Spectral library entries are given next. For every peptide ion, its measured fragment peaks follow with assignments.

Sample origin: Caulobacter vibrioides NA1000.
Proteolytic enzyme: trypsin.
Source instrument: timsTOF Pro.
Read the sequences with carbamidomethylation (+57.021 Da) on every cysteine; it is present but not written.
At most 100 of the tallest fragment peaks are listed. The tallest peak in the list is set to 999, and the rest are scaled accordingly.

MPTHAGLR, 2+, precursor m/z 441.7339
221.101	11	?
223.079	11	?
248.117	15	?
268.159	15	?
272.149	12	?
272.177	14	?
273.640	14	?
282.153	31	?
282.660	25	?
295.131	11	?
297.160	36	?
305.673	14	?
318.146	17	?
318.680	34	y6-H2O 2+
323.678	13	?
328.199	29	y3-NH3
328.687	24	?
330.149	33	b3
336.164	15	internal-PTH
338.141	15	?
338.220	16	?
345.207	27	?
345.221	184	y3
345.698	29	?
350.058	11	?
351.155	12	?
358.143	12	?
361.197	10	?
365.184	11	?
368.222	13	?
379.209	37	internal-HAGL
385.181	12	?
389.195	20	?
398.214	16	?
398.255	13	?
399.237	48	y4-NH3
400.218	11	?
407.207	22	?
409.221	10	?
414.270	11	?
416.244	11	?
416.261	619	y4
419.199	18	?
426.262	13	?
433.723	20	?
439.205	15	?
452.202	13	?
464.219	13	?
493.285	39	?
499.264	13	?
518.281	11	?
519.266	34	?
535.316	14	?
536.297	26	y5-NH3
537.295	32	?
538.245	24	b5
553.319	737	y5
553.347	15	?
577.309	50	internal-PTHAGL
582.773	11	?
593.322	46	?
602.301	10	?
610.337	70	?
620.327	48	?
620.333	12	?
636.348	73	?
646.342	16	?
647.340	16	?
654.367	765	y6
657.381	13	?
664.354	125	?
707.393	20	?
733.411	28	y7-H2O
734.390	30	y7-NH3
751.420	999	y7
815.446	16	?
834.452	43	?
864.446	34	?
882.459	167	p
Posterior probability: 99%

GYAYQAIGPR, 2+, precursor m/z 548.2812
193.097	32	a2
207.112	23	internal-YA-CO
213.158	24	?
219.151	19	?
221.092	53	b2
230.149	22	?
235.108	16	internal-YA
245.089	24	?
247.105	21	?
263.120	20	?
266.163	19	?
272.170	42	y2
275.103	19	?
292.118	70	?
292.128	232	b3
294.137	36	?
301.130	26	?
311.179	69	y3-H2O
312.167	110	y3-NH3
329.192	431	y3
332.123	16	?
349.147	19	?
349.157	17	?
363.165	198	internal-AYQ
373.189	16	?
375.167	28	?
399.202	19	?
402.181	29	?
407.739	18	?
410.166	48	?
420.191	17	?
425.249	45	y4-NH3
427.203	41	?
428.199	17	?
430.698	26	?
434.201	141	internal-AYQA
435.227	22	?
442.277	455	y4
443.749	18	?
454.725	20	?
455.191	37	b4
463.216	19	?
472.247	18	?
474.201	18	?
487.266	16	?
491.224	17	?
498.227	32	?
498.269	16	?
498.941	18	?
500.240	19	?
507.209	18	?
512.248	26	?
513.314	880	y5
516.249	23	?
519.762	21	?
520.784	17	?
521.200	20	?
521.220	21	?
526.222	18	?
539.228	24	?
539.244	24	?
552.241	31	?
553.336	16	?
585.297	48	?
593.785	22	?
597.274	19	?
604.307	32	?
606.335	38	?
610.354	29	?
623.346	260	?
623.356	55	?
627.296	17	?
637.265	29	b6-NH3
641.372	999	y6
654.287	79	b6
660.342	17	?
669.337	24	?
686.342	55	?
689.397	16	?
729.887	17	?
741.389	55	?
747.923	20	?
767.368	38	b7
784.435	35	?
788.411	52	?
795.369	25	?
799.429	22	?
804.436	769	y7
812.422	35	?
813.450	27	?
850.411	22	?
858.439	22	y8-NH3
875.471	776	y8
875.495	39	?
877.506	35	?
886.470	20	?
914.452	31	?
915.491	17	?
1076.542	211	?
1095.543	52	?
Posterior probability: 99%

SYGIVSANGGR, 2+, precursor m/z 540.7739
223.106	147	a2
251.101	125	b2
280.127	10	a3
308.123	281	b3
319.665	11	?
324.124	10	?
334.178	16	internal-YGI
335.175	12	?
336.138	11	?
351.139	18	?
373.651	16	?
375.200	14	?
386.175	21	y4-NH3
393.213	140	a4
399.144	28	?
403.204	37	y4
404.218	17	?
407.191	25	?
409.128	18	?
410.340	11	?
421.208	103	b4
457.215	11	y5-NH3
474.208	12	?
474.221	22	?
474.241	149	y5
476.222	16	?
476.715	11	?
490.196	10	?
492.278	26	a5
497.255	10	y10 2+
502.244	15	?
502.263	58	b5-H2O
512.234	12	?
516.765	14	?
520.276	32	b5
526.238	10	?
542.789	12	?
543.255	37	?
545.246	13	?
561.272	560	y6
577.920	15	?
642.330	11	y7-H2O
643.314	28	y7-NH3
643.333	14	?
660.343	999	y7
773.431	119	y8
813.429	17	y9-NH3
830.449	450	y9
832.431	15	?
1004.506	34	?
1062.541	34	?
1080.462	24	?
1080.541	29	p
Posterior probability: 99%

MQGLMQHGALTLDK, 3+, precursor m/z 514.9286
243.080	40	b2-NH3
244.080	66	?
262.140	218	y2
282.137	122	?
286.173	54	y5-H2O 2+
299.169	220	?
300.105	42	b3-NH3
302.153	69	internal-GLM
317.127	142	b3
325.163	63	?
325.185	62	?
337.186	220	?
344.143	39	?
344.197	69	?
361.191	54	?
375.225	131	y3
377.157	49	?
379.208	147	internal-HGAL
395.178	59	?
401.182	41	?
402.274	47	?
413.186	52	b4-NH3
425.162	50	?
428.750	48	?
429.219	64	?
430.214	177	b4
442.203	43	b8 2+
444.256	43	?
448.157	43	?
453.567	41	?
453.948	62	?
464.215	48	?
465.252	122	?
465.584	147	?
476.269	226	y4
482.235	44	?
491.758	57	?
491.772	69	y9 2+
492.238	44	?
492.284	63	?
493.987	43	?
499.599	50	?
509.255	40	p-NH3 3+
510.764	62	?
512.241	55	?
525.221	60	?
539.277	214	?
539.767	60	?
557.289	167	y10 2+
567.273	169	?
574.285	165	?
575.331	54	?
586.786	42	?
589.357	193	y5
591.311	84	?
593.334	48	?
618.821	47	?
633.207	52	?
633.831	72	y12-NH3 2+
634.328	96	y12-NH3 2+ iso1
638.295	86	?
642.343	961	y12 2+
650.303	119	?
660.761	39	?
661.389	103	?
663.806	39	?
666.841	42	?
672.812	52	?
678.304	57	?
689.341	65	?
695.310	45	?
695.331	130	?
697.361	343	y13-H2O 2+
699.391	64	y7-H2O
709.369	82	?
717.413	809	y7
721.351	48	?
726.383	89	?
748.352	42	?
778.366	53	?
796.388	56	?
806.370	75	?
808.418	161	?
834.427	46	?
854.471	814	y8
909.461	91	?
918.447	79	?
936.463	40	?
964.509	525	?
964.516	63	y9-H2O
993.428	86	?
1001.481	146	?
1113.580	45	y10
1116.554	44	?
1284.682	999	?
1393.716	718	y13-H2O
1411.747	225	y13
1413.734	98	?
1421.725	102	?
1507.738	162	?
Posterior probability: 99%